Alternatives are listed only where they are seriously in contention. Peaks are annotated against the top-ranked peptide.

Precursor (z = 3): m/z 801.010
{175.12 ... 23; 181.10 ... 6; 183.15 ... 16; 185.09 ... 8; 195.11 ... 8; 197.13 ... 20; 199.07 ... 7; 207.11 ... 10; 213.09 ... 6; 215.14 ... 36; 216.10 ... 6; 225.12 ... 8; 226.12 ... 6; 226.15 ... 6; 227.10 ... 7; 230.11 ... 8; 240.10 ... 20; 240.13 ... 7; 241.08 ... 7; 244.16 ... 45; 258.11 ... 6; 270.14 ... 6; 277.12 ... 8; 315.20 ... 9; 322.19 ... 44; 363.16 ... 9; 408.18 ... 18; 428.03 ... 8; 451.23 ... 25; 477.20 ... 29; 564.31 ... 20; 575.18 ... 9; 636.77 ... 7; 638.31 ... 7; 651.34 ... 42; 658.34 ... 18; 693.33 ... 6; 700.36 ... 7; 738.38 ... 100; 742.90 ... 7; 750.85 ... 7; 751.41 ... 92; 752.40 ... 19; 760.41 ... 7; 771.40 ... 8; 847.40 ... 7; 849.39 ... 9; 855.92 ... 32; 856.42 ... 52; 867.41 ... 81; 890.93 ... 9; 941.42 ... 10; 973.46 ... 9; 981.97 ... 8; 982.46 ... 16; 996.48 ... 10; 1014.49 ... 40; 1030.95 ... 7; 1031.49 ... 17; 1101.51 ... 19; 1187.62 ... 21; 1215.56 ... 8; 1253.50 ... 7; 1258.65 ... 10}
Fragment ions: y1 +R (175.12), y2 +F (322.19), y3 +E (451.23), y3++ (226.12), y4 +L (564.31), y5 +S (651.34), y6 +S (738.38), y7 +E (867.41), y8 +F (1014.49), y9 +S (1101.51), y10 +N (1215.56), y12++ +RE (750.85), y14++ +PL (855.92), y8-H2O (996.48), y14-NH3++ (847.40), y17-H3PO4++ (1030.95), b2-H2O (225.12), a2 (215.14), internal-FE (277.12)
Candidates:
1. ELS(+79.97)NS(+79.97)PLRENSFESSLEFR 99%
PTMs: phosphorylation on S3 and phosphorylation on S5
Formula: C96H151N27O41P2
Calculated monoisotopic mass: 2400.0036 Da
Bonds covered: 12 of 18
Observed mass: 2400.008 Da

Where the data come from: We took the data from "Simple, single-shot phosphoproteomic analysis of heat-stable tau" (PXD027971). Organisms in this study: Macaca mulatta and Rattus norvegicus. Recorded for this sample: material: dorsolateral prefrontal cortex; time: 28.6 years of age; age group: aged; extract: heat-stable fraction, TiO2 phosphopeptide enrichment. Digestion of the proteins employed trypsin. What were the spectra measured on? Q Exactive.